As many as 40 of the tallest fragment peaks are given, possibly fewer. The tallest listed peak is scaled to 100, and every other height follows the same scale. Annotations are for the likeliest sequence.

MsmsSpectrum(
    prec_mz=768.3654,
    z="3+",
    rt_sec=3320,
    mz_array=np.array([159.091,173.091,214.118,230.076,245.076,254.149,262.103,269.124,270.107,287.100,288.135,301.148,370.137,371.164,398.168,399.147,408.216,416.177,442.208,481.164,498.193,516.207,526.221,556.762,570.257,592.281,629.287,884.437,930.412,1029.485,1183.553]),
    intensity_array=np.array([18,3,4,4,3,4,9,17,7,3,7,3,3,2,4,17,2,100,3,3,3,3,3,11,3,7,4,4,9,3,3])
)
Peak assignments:
262.103 y2
416.177 y4
230.076 b2
287.100 b3
516.207 b5
629.287 b6
930.412 b9
1029.485 b10
245.076 y2-NH3
398.168 y4-H2O
399.147 y4-NH3
526.221 y5-H2O
370.137 b4-H2O
498.193 b5-H2O
1183.553 b12-H2O
173.091 int. TA
269.124 int. PGN
288.135 int. TW
301.148 int. TAQ
159.091 immonium W
Match: DNGTQITEAVTAVTWTAQPGNE
Conf.: fairly confident
Lower-ranked matches: none
Chemical formula: C97H151N27O38 | Calculated mass: 2302.0713 Da | Mass error: +1.3 ppm | Share of listed intensity explained: 82% | Cleavages seen: 8 of 21 | Taxon: Amycolatopsis mediterranei | Precursor neutral mass: 2302.074 Da | Stretches of unproven order: D1-N2, T4-Q5, T7-A9, T11-Q18, P19-G20, N21-E22

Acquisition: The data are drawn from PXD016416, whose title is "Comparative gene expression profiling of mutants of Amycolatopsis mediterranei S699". Organism: Amycolatopsis mediterranei S699. Cells lysed in SDS/DTT buffer with heat-freeze cycles and bead beating, acetone/TCA precipitation, trypsin digestion (in-solution or in-gel), nanoLC C18 reversed-phase with data-dependent MS/MS on an Orbitrap. Recorded for this sample: material: cells. Enzymatic digestion was performed using trypsin. Acquisition was done on Q Exactive.